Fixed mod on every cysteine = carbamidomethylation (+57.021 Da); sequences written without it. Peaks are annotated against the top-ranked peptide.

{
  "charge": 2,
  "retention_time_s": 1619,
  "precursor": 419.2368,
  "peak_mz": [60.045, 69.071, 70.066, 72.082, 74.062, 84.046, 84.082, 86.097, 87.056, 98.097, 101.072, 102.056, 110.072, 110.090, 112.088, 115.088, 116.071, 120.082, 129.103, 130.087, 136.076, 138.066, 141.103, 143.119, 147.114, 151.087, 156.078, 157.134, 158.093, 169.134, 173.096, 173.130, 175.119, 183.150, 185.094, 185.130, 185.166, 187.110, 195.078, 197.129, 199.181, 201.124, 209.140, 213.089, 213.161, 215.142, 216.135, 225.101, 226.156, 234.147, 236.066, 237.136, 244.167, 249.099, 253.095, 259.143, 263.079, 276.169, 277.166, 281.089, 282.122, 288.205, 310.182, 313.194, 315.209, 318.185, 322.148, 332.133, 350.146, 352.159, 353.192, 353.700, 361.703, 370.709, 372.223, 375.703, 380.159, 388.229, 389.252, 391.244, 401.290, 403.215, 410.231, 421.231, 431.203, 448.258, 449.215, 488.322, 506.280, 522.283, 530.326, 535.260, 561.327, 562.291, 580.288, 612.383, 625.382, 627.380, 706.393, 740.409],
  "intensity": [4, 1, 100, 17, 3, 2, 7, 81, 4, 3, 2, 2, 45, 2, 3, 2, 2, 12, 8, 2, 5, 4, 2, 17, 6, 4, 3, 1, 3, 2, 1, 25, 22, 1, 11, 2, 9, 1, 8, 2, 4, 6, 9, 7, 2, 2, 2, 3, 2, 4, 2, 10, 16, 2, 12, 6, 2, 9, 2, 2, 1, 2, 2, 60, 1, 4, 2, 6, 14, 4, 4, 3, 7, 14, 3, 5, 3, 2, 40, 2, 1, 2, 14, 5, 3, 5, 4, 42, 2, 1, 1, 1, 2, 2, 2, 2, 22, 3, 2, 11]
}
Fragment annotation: {"175.119": "y1 +R", "276.169": "y2 +T", "389.252": "y3 +I", "488.322": "y4 +V", "625.382": "y5 +H", "313.194": "y5²⁺", "740.409": "y6 +D", "370.709": "y6²⁺", "213.089": "b2 +PD", "350.146": "b3 +H", "449.215": "b4 +V", "158.093": "y1-NH3", "259.143": "y2-NH3", "372.223": "y3-NH3", "361.703": "y6-H2O²⁺", "195.078": "b2-H2O", "332.133": "b3-H2O", "431.203": "b4-H2O", "185.094": "a2", "322.148": "a3", "410.231": "p-H2O²⁺", "185.166": "internal VI-CO", "197.129": "internal IT-H2O", "209.140": "internal HV-CO", "213.161": "internal VI", "215.142": "internal IT", "225.101": "internal DH-CO", "237.136": "internal HV", "253.095": "internal DH", "70.066": "immonium P", "72.082": "immonium V", "74.062": "immonium T", "86.097": "immonium L/I", "110.072": "immonium H", "112.088": "immonium R-NH3"}
Top candidate: PDHVITR (99%)
PTMs: none | Calculated monoisotopic mass: 836.4505 Da | Mass error: +10.3 ppm | Intensity explained: 72% | Bond coverage: 6 of 6 | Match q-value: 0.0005 | Organism: Homo sapiens | Residues the ladder does not order: none

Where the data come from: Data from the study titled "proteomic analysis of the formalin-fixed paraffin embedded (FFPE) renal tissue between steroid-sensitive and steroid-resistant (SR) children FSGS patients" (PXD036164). Species of origin: Homo sapiens. Experimental condition: material: kidney biopsy, formalin-fixed paraffin-embedded; clinical group: focal segmental glomerulosclerosis (children). For digestion, trypsin was used. Instrument and fragmentation method: Q Exactive HF, HCD.